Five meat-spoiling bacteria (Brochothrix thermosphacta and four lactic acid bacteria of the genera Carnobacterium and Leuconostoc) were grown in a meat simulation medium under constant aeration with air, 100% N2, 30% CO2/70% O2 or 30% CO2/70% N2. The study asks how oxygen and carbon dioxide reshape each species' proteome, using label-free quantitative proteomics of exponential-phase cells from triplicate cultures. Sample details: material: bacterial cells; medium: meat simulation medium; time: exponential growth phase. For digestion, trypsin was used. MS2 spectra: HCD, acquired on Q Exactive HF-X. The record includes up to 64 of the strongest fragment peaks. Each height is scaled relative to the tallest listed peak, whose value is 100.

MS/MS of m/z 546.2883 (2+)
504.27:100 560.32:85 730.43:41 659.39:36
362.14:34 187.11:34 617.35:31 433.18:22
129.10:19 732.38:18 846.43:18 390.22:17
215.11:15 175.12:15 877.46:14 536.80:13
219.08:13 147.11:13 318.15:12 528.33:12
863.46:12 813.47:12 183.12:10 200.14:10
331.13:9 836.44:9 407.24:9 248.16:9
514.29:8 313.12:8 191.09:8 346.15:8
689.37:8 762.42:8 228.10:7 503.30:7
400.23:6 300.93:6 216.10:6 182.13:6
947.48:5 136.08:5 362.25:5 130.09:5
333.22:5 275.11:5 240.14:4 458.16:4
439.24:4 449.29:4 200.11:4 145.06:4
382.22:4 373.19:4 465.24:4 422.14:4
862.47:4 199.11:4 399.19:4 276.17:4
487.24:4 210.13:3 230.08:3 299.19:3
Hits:
- DVM[Oxidation]AVGISQR (prob. 99%)
Modifications: oxidation on M3; Calculated mass: 1090.5441 Da; Precursor mass error: +16.4 ppm; Share of listed intensity explained: 44%; Bonds covered: 7 of 9; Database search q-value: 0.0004; Protein: Arginine deiminase (arcA, A0AAW8RAT9); Protein's organism: Carnobacterium divergens; Observed mass: 1090.562 Da; Stretches of unproven order: D1-V2, S8-Q9
Marked peaks:
175.12 → y1
390.22 → y3
503.30 → y4
560.32 → y5
659.39 → y6
730.43 → y7
877.46 → y8
439.24 → y8²⁺
215.11 → b2
362.14 → b3
433.18 → b4
373.19 → y3-NH3
813.47 → y8-CH4SO
187.11 → a2
514.29 → prec-CH4SO²⁺
318.15 → internal VM[Oxidation]A
Probable co-eluting peptide: GSTNDLPMTR (2+, m/z 546.27): b2 145.06, y2 276.17, y4 504.27, y5 617.35, y6 732.38, y7 846.43, y8 947.48